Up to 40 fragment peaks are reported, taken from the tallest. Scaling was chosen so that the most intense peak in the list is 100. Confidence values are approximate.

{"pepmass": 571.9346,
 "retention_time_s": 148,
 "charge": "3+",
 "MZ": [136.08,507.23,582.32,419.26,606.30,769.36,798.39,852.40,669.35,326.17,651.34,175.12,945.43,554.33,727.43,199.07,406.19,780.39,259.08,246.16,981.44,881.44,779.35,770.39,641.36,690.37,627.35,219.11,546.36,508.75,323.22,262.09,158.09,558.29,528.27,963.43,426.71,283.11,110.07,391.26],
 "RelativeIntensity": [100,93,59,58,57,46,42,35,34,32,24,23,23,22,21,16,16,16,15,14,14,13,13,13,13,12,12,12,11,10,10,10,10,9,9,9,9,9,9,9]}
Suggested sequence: [+304.2071]-NYSEM[+15.9949]YVTC[+57.0215]AR (0.99)
Mods: a TMTpro tag on the N-terminus, oxidation on M5 and carbamidomethylation on C9
Formula: C66[13C]7H113N17[15N]2O24S2
Error: -0.2 ppm
Share of listed intensity explained: 75%
Cleavages seen: 10 of 10
Protein match: Regucalcin (RGN, Q15493)
Precursor neutral mass: 1712.782 Da
Order not fixed by the main ion series: none
Peaks accounted for: 136.08 (immonium Y), 158.09 (y_1-NH3), 175.12 (y_1), 246.16 (y_2), 391.26 (a_1), 406.19 (y_3), 419.26 (b_1), 507.23 (y_4), 554.33 (a_2), 582.32 (b_2), 606.30 (y_5), 641.36 (a_3), 651.34 (b_3-H2O), 669.35 (b_3), 769.36 (y_6), 770.39 (a_4), 780.39 (b_4-H2O), 798.39 (b_4), 852.40 (y_7-CH4SO), 945.43 (b_5), 981.44 (y_8-CH4SO)

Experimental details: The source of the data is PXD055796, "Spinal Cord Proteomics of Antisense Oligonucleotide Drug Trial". The material is from Homo sapiens. Experimental condition: run type: fraction series; material: spinal cord tissue; extract: high-pH reversed-phase peptide fraction; fraction: 56. Cleaved with trypsin. Fragmentation was carried out by HCD, with Orbitrap Astral as the instrument.